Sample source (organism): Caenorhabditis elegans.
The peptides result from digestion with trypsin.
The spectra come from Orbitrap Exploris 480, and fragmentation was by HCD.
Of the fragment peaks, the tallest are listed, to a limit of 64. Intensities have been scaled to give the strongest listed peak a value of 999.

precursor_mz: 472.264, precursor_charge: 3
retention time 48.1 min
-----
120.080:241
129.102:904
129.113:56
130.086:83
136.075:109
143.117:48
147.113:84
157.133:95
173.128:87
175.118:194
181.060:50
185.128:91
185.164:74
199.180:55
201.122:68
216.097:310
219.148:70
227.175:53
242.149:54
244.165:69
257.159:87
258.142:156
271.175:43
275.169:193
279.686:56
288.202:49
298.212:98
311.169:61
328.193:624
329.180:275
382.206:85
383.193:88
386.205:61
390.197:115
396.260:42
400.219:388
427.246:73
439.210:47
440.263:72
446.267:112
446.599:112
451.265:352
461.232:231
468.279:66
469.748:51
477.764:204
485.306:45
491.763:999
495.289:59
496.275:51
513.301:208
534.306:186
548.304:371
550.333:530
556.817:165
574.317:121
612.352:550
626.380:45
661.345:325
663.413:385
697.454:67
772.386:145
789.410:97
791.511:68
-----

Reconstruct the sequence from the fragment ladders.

A neutral mass of 1413.770 Da follows from the precursor at m/z 472.264 with charge 3+.

We read the y series from the C-terminus, starting from water plus a proton (19.018):
y1 147.113: +128.095 = K
y2 275.169: +128.056 = Q
y3 390.197: +115.028 = D
y4 461.232: +71.035 = A
y5 574.317: +113.085 = L/I
y6 661.345: +87.028 = S
y7 789.410: +128.065 = Q
Difference between MH+ and the last y ion: 625.37 = an unread stretch

Series: b; read from: N-terminus; start: a proton (1.007):
b2 216.097: +215.090 = possibly N + T, or Q + S
b3 329.180: +113.083 = L/I
b4 400.219: +71.039 = A
b5 513.301: +113.082 = L/I
b6 626.380: +113.079 = L/I

Partial sequence: <215.090>LALLQSLADQK. L = Leu or Ile.

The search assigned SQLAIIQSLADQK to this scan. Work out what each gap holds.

Gap 215.090 -> SQ (215.091)
Whole peptide: calculated 1413.783 Da, measured 1413.770.

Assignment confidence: high
Explained peaks: 129.102 [y1-18], 130.086 [y1-17], 147.113 [y1], 216.097 [b2], 257.159 [y2-18], 258.142 [y2-17], 275.169 [y2], 298.212 [LAI internal], 311.169 [b3-18], 329.180 [b3], 382.206 [b4-18], 383.193 [b4-17], 386.205 [y7-18(2+)], 390.197 [y3], 400.219 [b4], 461.232 [y4], 485.306 [a5], 495.289 [b5-18], 496.275 [b5-17], 513.301 [b5], 574.317 [y5], 626.380 [b6], 661.345 [y6], 772.386 [y7-17], 789.410 [y7]